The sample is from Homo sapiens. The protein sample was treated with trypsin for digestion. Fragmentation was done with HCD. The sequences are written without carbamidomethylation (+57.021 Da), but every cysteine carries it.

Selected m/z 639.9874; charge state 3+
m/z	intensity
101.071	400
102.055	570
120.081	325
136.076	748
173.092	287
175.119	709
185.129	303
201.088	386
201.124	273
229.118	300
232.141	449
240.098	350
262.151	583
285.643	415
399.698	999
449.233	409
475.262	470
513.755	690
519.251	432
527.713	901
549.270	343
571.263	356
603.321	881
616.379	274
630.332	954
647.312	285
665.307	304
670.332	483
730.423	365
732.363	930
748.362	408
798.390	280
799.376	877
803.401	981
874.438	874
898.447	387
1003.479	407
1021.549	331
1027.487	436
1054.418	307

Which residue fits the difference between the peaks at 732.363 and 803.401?
A gap of 71.038 fits alanine (A), residue mass 71.037.

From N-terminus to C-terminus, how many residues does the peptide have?
Its length is 17 residues.

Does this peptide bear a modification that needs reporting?
No, none to report.

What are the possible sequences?
QPPHQVEVEAAEQNVSR
Match confidence: very strong
Close rivals: -

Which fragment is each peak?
{"175.119": "y1", "262.151": "y2", "475.262": "y4", "603.321": "y5", "732.363": "y6", "803.401": "y7", "874.438": "y8", "1003.479": "y9", "798.390": "y14++", "571.263": "b5-NH3", "285.643": "b5-H2O++", "670.332": "b6-NH3", "799.376": "b7-NH3", "399.698": "b7-H2O++", "898.447": "b8-NH3", "449.233": "b8-H2O++", "1027.487": "b9-NH3", "513.755": "b9-H2O++", "549.270": "b10-H2O++", "101.071": "a1", "173.092": "int(EA-CO)", "201.088": "int(EA)", "201.124": "int(VE-CO)", "229.118": "int(VE)", "102.055": "imm. E"}

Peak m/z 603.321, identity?
The annotation at m/z 603.321 is y5, which stands for the last 5 residues (QNVSR), charge 1+.